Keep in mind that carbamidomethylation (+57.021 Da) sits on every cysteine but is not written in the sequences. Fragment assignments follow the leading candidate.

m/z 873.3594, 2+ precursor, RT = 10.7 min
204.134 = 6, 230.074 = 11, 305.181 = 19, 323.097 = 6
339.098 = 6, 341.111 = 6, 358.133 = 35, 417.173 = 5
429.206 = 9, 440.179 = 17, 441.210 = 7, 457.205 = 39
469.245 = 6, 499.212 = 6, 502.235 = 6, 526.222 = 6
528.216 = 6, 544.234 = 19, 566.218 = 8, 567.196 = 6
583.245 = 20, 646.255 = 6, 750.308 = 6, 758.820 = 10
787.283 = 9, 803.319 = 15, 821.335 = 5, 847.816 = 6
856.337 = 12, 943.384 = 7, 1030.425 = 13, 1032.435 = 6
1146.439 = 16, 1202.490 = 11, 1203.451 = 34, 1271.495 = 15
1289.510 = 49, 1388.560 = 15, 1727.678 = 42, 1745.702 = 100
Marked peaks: 204.134 (y2 +GK) | 305.181 (y3 +T) | 943.384 (y8) | 1030.425 (y9 +S) | 1202.490 (y11 +GN(deam)) | 1289.510 (y12 +S) | 1388.560 (y13 +V) | 758.820 (y14 2+ +Q) | 230.074 (b2 +DN) | 358.133 (b3 +Q) | 457.205 (b4 +V) | 544.234 (b5 +S) | 803.319 (b8 +GN(deam)S) | 1271.495 (y12-H2O) | 750.308 (y14-NH3 2+) | 341.111 (b3-NH3) | 440.179 (b4-NH3) | 526.222 (b5-H2O) | 583.245 (b6-H2O) | 429.206 (a4) | 1745.702 (precursor)
Peptide candidates:
* DNQVSGN(deam)SSCNNYTGK (confidence 98%)
Mods: deamidation on N7 | Elemental formula: C67H104N22O31S | Monoisotopic mass: 1744.6959 Da | Explained intensity: 68% | Order not fixed by the main ion series: D1-N2, G6-N7, S9-Y13, G15-K16

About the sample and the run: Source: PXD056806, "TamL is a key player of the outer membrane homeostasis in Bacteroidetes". Sample organism: Flavobacterium johnsoniae. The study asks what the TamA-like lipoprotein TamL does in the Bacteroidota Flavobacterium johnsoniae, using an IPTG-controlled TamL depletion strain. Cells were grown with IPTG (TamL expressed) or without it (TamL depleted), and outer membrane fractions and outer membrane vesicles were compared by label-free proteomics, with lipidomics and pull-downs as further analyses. Proteolysis was carried out with trypsin. Data were collected on timsTOF Pro.